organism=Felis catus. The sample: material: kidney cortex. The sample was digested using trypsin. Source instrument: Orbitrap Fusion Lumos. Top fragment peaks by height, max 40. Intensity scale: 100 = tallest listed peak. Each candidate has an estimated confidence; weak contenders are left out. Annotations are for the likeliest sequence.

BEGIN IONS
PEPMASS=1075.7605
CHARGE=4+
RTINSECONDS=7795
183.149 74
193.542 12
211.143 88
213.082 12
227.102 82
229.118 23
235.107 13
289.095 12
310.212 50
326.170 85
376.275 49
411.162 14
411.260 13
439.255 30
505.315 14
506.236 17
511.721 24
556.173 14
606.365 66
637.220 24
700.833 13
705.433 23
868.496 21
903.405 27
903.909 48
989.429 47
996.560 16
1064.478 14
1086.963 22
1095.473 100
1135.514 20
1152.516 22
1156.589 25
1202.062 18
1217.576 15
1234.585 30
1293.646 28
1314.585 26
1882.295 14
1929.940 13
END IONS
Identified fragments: y1 = 376.275 | y2 = 505.315 | y3 = 606.365 | y4 = 705.433 | y5 = 868.496 | y6 = 996.560 | y7 = 1156.589 | y8 = 1293.646 | y12^2+ = 903.405 | y14^2+ = 989.429 | y16^2+ = 1095.473 | y20^2+ = 1314.585 | b2 = 235.107 | b10 = 1135.514 | b11 = 1234.585 | y16-17^2+ = 1086.963 | b11-17 = 1217.576 | int PI-28 = 183.149 | int PI = 211.143 | int EP = 227.102 | int VE = 229.118 | int C(cam)Q = 289.095 | int LVP = 310.212 | int VEP = 326.170 | int PIVE = 439.255 | int PDGDHD = 637.220 | y12^2+ iso1 = 903.909
Best candidate: YASIC(cam)QQNGLVPIVEPEVLPDGDHDMEHC(cam)QYVTEK(tmt)
Confidence: 90%
Modifications: carbamidomethylation on C5, carbamidomethylation on C29 and a TMT 6/10/11-plex tag on K35
Chemical formula: C183[13C]4H288N47[15N]O62S3
Theoretical neutral mass: 4299.0125 Da
Bonds covered: 15 of 34
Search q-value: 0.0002
Measured neutral mass: 4299.013 Da
Order taken from the database: Y1-A2, S3-L10, P12-E15, P16-L19, P20-D21, G22-D23, H24-E27